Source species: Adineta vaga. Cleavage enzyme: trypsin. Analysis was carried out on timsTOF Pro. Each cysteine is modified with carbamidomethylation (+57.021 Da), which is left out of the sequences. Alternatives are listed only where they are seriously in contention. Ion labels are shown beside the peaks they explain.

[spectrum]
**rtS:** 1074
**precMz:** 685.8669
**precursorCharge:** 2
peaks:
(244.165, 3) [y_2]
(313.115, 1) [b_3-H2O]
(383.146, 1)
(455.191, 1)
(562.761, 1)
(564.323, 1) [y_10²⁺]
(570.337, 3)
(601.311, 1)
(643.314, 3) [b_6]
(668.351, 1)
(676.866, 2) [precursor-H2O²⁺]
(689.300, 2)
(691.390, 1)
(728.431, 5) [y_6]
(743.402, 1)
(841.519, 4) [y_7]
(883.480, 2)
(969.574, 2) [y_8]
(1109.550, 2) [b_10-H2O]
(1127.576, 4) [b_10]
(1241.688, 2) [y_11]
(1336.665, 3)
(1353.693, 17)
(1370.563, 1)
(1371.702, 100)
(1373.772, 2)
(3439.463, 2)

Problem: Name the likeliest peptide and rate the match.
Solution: ENSAQINKLEPK, probability 0.99